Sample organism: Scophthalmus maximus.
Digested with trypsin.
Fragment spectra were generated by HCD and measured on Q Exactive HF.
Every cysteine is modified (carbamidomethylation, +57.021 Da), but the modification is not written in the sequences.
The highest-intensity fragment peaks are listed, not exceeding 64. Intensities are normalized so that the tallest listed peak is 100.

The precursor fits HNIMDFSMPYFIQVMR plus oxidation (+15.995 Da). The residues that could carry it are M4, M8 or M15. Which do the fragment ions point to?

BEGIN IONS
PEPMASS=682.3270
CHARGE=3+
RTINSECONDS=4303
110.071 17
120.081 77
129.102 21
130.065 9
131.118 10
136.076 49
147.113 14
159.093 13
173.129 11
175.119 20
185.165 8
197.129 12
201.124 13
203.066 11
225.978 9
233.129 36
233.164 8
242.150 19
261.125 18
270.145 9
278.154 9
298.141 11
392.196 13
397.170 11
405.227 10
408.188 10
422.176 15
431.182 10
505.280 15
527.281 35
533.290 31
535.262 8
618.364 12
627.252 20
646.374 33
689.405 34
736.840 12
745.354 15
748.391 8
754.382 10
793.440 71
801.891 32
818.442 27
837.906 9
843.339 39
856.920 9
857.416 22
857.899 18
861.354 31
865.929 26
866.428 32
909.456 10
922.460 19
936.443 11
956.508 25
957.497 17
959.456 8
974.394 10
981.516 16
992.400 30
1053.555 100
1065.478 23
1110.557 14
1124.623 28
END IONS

M4 accounts for b7++ at 431.182, b5 at 627.252 and b7 at 861.354, which M8 cannot do. The ions y8++ at 527.281, y6 at 793.440 and y8 at 1053.555 fit M4 and not M15. Modified at M4: HNIM(+15.99)DFSMPYFIQVMR.

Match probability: 90%
Identified fragments:
110.071,imm H
120.081,imm F
136.076,imm Y
175.119,y1
242.150,int. IQ
261.125,int. IM(+15.99)
405.227,y3
422.176,b7-H2O++
431.182,b7++
527.281,y8++
533.290,y4
627.252,b5
646.374,y5
793.440,y6
843.339,b7-H2O
861.354,b7
956.508,y7
974.394,b8-H2O
992.400,b8
1053.555,y8